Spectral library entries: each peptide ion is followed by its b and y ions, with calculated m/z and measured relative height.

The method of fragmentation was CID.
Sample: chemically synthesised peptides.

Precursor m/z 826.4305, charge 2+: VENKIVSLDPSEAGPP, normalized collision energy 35
769.336   100 (y8) | 883.525   65 (b8) | 768.899   48 (b15^2) | 654.309   44 (y7) |
683.409   43 (b6) | 998.552   43 (b9) | 969.452   40 (y10) | 770.441   25 (b7) |
1439.738   19 (b14) | 655.354   12 (y13^2) | 1068.521   10 (y11) | 1382.716   7 (b13) |
584.340   7 (b5) | 557.257   6 (y6) | 1311.679   6 (b12) | 882.420   5 (y9) |
712.375   4 (y14^2) | 1182.636   4 (b11) | 471.256   3 (b4) | 1181.605   3 (y12) |
776.896   2 (y15^2) | 442.266   2 (b8^2) | 341.182   2 (y4) | 270.145   2 (y3) |
470.225   2 (y5) | 656.343   1 (b12^2) | 1095.604   1 (b10) | 691.862   1 (b13^2) |
1423.743   1 (y14) | 1309.700   1 (y13) | 548.306   1 (b10^2) | 1536.790   1 (b15) |
343.161   1 (b3) | 229.118   1 (b2) | 591.822   1 (b11^2)

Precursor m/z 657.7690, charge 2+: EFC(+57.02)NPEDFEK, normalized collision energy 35
764.346   100 (y6) | 878.389   32 (y7) | 519.714   23 (y8^2) | 538.251   14 (y4) |
1038.420   11 (y8) | 423.224   10 (y3) | 276.155   6 (y2) | 1039.383   6 (b8) |
437.149   4 (b3) | 551.192   3 (b4) | 667.293   3 (y5) | 892.314   3 (b7) |
277.118   3 (b2) | 1168.425   2 (b9) | 593.248   2 (y9^2) | 777.287   1 (b6) |
439.698   1 (y7^2) | 1185.488   1 (y9)

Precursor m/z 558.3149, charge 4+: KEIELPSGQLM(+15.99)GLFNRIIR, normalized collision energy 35
539.968   100 (y14^3) | 613.356   48 (b5) | 624.866   38 (y10^2) | 568.324   36 (y9^2) |
500.271   18 (b4) | 494.806   17 (y8^2) | 416.913   16 (y10^3) | 760.922   11 (y13^2) |
717.406   10 (y12^2) | 491.764   9 (b9^2) | 809.448   9 (y14^2) | 710.408   9 (b6) |
577.663   8 (y15^3) | 288.203   7 (y2) | 688.895   7 (y11^2) | 427.735   6 (b8^2) |
478.606   6 (y12^3) | 686.047   5 (b18^3) | 658.372   5 (y17^3) | 650.334   5 (b12^2) |
409.753   5 (y6^2) | 371.229   4 (b3) | 621.824   4 (b11^2) | 459.599   4 (y11^3) |
706.876   3 (b13^2) | 399.224   3 (b7^2) | 258.145   3 (b2) | 466.295   3 (y7^2) |
175.119   3 (y1) | 797.440   2 (b7) | 507.617   2 (y13^3) | 620.677   2 (y16^3) |
355.708   2 (b6^2) | 982.520   2 (b9) | 379.218   2 (y9^3) | 401.287   2 (y3) |
610.657   2 (b16^3) | 854.462   1 (b8) | 837.432   1 (b15^2) | 780.411   1 (b14^2) |
671.431   1 (y5) | 930.512   1 (y16^2) | 201.147   1 (y3^2) | 307.181   1 (b5^2) |
915.483   1 (b16^2) | 250.639   1 (b4^2) | 818.500   1 (y6) | 336.219   1 (y5^2) |
273.505   1 (y6^3) | 988.605   1 (y8) | 186.118   1 (b3^2) | 330.207   1 (y8^3) |
865.990   1 (y15^2) | 931.584   1 (y7) | 1028.567   1 (b18^2) | 279.198   1 (y4^2) |
311.199   1 (y7^3) | 1051.575   1 (y18^2)

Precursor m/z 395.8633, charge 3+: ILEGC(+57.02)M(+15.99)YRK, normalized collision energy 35
480.207   100 (y7^2) | 536.749   25 (y8^2) | 227.175   9 (b2) | 415.686   7 (y6^2) |
387.175   3 (y5^2) | 356.218   1 (b3) | 520.239   1 (b8^2) | 147.113   1 (y1) |
466.277   1 (y3) | 303.214   1 (y2) | 573.270   1 (b5) | 613.313   1 (y4) |
307.160   1 (y4^2) | 413.239   1 (b4) | 830.365   1 (y6) | 152.111   1 (y2^2) |
773.343   1 (y5)

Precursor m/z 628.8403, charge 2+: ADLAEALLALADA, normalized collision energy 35
571.272   100 (b6) | 684.356   80 (b7) | 981.562   74 (b10) | 797.440   71 (b8) |
500.235   68 (b5) | 573.324   67 (y6) | 868.477   53 (b9) | 460.240   50 (y5) |
757.445   37 (y8) | 686.408   30 (y7) | 371.193   27 (b4) | 389.203   25 (y4) |
300.155   21 (b3) | 1052.599   20 (b11) | 1070.609   14 (y11) | 886.488   11 (y9) |
205.082   8 (y2) | 276.119   7 (y3) | 187.071   7 (b2) | 957.525   7 (y10) |
1167.626   2 (b12) | 1185.636   1 (y12)

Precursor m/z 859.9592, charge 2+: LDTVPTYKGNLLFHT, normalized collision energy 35
645.846   100 (y11^2) | 1290.684   95 (y11) | 800.430   46 (b14^2) | 745.904   42 (y13^2) |
801.425   31 (y7) | 1462.794   21 (b13) | 929.520   11 (y8) | 330.166   11 (b3) |
695.380   11 (y12^2) | 1315.726   10 (b12) | 803.417   7 (y14^2) | 404.193   6 (y3) |
1092.584   6 (y9) | 401.216   5 (y7^2) | 1193.631   4 (y10) | 257.124   4 (y2) |
429.234   4 (b4) | 517.277   4 (y4) | 1202.642   4 (b11) | 627.335   4 (b6) |
790.398   3 (b7) | 744.404   3 (y6) | 630.361   2 (y5) | 1089.557   2 (b10) |
526.287   1 (b5) | 918.493   1 (b8) | 731.901   1 (b13^2) | 975.515   1 (b9) |
597.319   1 (y10^2) | 546.795   1 (y9^2) | 1389.753   1 (y12) | 545.282   1 (b10^2) |
658.366   1 (b12^2) | 465.264   1 (y8^2) | 1490.800   1 (y13) | 488.261   1 (b9^2) |
1605.827   1 (y14)

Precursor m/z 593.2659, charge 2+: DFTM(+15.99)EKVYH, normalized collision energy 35
535.752   100 (y8^2) | 462.218   74 (y7^2) | 1030.455   64 (b8) | 867.392   23 (b7) |
675.346   20 (y5) | 319.140   19 (y2) | 923.429   19 (y7) | 546.303   18 (y4) |
822.381   17 (y6) | 768.323   12 (b6) | 640.228   11 (b5) | 418.208   11 (y3) |
411.694   7 (y6^2) | 263.103   7 (b2) | 364.150   5 (b3) | 511.186   5 (b4) |
338.177   1 (y5^2) | 1070.498   1 (y8) | 384.665   1 (b6^2)

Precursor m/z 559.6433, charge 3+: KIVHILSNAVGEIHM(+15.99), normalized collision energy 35
602.260   100 (y5) | 701.329   36 (y6) | 756.438   14 (b14^2) | 416.196   11 (y3) |
976.594   9 (b9) | 591.398   9 (b5) | 772.366   8 (y7) | 545.239   8 (y4) |
704.482   7 (b6) | 631.367   7 (b12^2) | 478.314   7 (b4) | 774.914   6 (y14^2) |
351.168   6 (y6^2) | 973.441   5 (y9) | 566.846   5 (b11^2) | 303.112   5 (y2) |
543.766   5 (y10^2) | 668.838   4 (y12^2) | 718.372   4 (y13^2) | 687.909   4 (b13^2) |
791.514   3 (b7) | 886.409   3 (y8) | 443.708   3 (y8^2) | 396.261   3 (b7^2) |
905.557   2 (b8) | 341.255   2 (b3) | 273.123   2 (y4^2) | 386.687   2 (y7^2) |
166.053   1 (y1) | 1086.525   1 (y10) | 242.186   1 (b2) | 239.660   1 (b4^2) |
1075.662   1 (b10) | 301.634   1 (y5^2) | 171.131   1 (b3^2) | 1199.609   1 (y11) |
1132.684   1 (b11) | 1261.726   1 (b12) | 1374.810   1 (b13) | 208.602   1 (y3^2) |
1336.668   1 (y12)